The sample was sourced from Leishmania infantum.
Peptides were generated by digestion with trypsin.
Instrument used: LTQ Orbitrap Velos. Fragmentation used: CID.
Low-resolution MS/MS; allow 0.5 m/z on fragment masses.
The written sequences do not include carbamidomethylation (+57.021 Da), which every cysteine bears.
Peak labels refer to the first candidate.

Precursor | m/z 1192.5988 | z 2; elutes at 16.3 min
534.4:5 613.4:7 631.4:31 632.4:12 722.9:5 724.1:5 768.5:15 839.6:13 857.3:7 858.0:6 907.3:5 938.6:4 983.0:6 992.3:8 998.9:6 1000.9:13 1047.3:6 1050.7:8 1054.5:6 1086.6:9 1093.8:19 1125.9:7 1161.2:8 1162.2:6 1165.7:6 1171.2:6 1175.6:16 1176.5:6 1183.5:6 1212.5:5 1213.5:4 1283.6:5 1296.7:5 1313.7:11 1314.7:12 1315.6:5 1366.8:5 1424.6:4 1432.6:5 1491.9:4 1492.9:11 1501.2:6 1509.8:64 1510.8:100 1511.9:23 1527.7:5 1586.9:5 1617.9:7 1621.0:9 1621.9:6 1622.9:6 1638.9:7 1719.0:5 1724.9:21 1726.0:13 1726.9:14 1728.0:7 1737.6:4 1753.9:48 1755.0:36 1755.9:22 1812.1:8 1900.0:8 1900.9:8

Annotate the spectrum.
y5+ (534.4) | y6+ +P (631.4) | y7+ +H (768.5) | y8+ +A (839.6) | y9+ +V (938.6) | y11+ +CN (1212.5) | y12+ +T (1313.7) | y14+ +PV (1509.8) | y16+ +SQ (1724.9) | y17+ +S (1812.1) | y19++ +TS (1000.9) | y21++ +SV (1093.8) | b17+ (1753.9) | y6-H2O+ (613.4) | y12-NH3+ (1296.7) | y14-H2O+ (1491.9) | b11-NH3+ (1054.5) | b13-H2O+ (1314.7) | b15-H2O+ (1527.7) | y11+ M+1 (1213.5) | y16+ M+1 (1726.0) | b17+ M+1 (1755.0)

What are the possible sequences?
VVSVTSSSQPVTCNVAHPATNTK (very high)

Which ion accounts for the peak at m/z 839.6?
Ion y8+ is the peak at m/z 839.6: the last 8 residues (AHPATNTK), charge 1+.

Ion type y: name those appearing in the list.
y5, y6, y7, y8, y9, y11, y12, y14, y16, y17, y19 and y21.

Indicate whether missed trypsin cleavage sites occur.
Zero missed sites.

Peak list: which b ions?
b17.